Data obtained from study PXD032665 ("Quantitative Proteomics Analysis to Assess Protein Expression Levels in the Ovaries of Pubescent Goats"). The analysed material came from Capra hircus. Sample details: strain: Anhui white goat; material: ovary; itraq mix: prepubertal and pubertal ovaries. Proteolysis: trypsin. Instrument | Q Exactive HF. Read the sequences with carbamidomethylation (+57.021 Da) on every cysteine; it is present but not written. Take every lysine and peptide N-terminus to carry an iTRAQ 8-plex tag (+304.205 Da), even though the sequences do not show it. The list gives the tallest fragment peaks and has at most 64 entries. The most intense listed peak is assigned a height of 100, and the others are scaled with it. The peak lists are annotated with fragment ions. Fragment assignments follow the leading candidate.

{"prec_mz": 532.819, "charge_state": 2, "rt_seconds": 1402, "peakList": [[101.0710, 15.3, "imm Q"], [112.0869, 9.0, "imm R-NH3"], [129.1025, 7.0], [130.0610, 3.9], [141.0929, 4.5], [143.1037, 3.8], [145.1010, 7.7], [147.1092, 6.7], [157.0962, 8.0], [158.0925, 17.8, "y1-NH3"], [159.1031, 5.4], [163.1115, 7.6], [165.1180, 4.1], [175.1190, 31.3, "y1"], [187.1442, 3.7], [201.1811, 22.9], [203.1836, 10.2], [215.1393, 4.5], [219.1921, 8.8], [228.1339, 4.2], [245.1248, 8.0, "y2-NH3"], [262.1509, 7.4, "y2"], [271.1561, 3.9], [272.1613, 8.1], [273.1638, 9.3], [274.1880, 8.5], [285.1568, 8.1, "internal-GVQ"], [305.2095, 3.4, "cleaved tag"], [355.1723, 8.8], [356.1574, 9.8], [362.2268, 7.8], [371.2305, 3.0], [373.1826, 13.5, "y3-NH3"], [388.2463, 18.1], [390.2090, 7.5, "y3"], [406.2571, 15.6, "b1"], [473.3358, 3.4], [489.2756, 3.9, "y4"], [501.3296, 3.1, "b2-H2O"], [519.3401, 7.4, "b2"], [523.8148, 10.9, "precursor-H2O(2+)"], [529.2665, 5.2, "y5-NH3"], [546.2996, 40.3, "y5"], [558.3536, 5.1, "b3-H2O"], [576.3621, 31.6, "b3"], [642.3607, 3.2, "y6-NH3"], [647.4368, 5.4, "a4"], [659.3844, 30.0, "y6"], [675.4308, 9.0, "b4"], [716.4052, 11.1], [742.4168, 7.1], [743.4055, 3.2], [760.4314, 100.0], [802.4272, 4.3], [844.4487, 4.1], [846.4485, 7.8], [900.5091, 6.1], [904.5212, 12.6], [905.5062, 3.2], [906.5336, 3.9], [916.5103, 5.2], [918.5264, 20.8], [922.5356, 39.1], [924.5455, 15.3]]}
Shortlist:
- TIGVQSR | 80%
- TLGVQSR | 15%
Measured neutral mass: 1063.623 Da